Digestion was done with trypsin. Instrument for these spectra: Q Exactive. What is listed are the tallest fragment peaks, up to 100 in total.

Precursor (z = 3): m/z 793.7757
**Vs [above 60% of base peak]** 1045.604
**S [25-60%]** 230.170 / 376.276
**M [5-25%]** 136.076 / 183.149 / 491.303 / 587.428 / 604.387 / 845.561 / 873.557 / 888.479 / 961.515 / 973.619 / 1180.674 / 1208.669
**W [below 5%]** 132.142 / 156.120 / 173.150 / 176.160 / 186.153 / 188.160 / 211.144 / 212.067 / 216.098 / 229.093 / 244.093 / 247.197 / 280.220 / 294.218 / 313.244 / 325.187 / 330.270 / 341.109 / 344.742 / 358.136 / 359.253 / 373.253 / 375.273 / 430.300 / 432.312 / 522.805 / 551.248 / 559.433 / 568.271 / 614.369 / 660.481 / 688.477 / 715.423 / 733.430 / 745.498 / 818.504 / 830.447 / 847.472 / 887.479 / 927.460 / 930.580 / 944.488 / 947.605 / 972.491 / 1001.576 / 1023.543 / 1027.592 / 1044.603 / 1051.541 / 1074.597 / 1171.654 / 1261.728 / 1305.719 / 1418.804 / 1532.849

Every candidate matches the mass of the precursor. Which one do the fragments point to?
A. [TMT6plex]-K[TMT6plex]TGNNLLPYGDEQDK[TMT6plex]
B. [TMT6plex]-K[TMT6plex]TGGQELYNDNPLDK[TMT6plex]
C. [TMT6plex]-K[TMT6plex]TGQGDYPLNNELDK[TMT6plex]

C - [TMT6plex]-K[TMT6plex]TGQGDYPLNNELDK[TMT6plex]. Totals of matched b and y ions: 8 for A, 11 for B and 22 for C.

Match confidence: 99%
Assignments:
m/z 376.276: y1
m/z 491.303: y2
m/z 604.387: y3
m/z 733.430: y4
m/z 847.472: y5
m/z 961.515: y6
m/z 1074.597: y7
m/z 1171.654: y8
m/z 587.428: b1
m/z 294.218: b1^2+
m/z 688.477: b2
m/z 344.742: b2^2+
m/z 745.498: b3
m/z 373.253: b3^2+
m/z 873.557: b4
m/z 930.580: b5
m/z 1045.604: b6
m/z 1208.669: b7
m/z 1305.719: b8
m/z 1418.804: b9
m/z 1532.849: b10
m/z 888.479: b12^2+
m/z 359.253: y1-NH3
m/z 715.423: y4-H2O
m/z 830.447: y5-NH3
m/z 944.488: y6-NH3
m/z 1027.592: b6-H2O
m/z 559.433: a1
m/z 660.481: a2
m/z 845.561: a4
m/z 1180.674: a7
m/z 183.149: PL-CO internal
m/z 211.144: PL internal
m/z 216.098: NE-CO internal
m/z 229.093: NN internal
m/z 244.093: NE internal
m/z 325.187: PLN internal
m/z 358.136: NNE internal
m/z 568.271: PLNNE internal
m/z 136.076: imm. Y
m/z 230.170: whole tag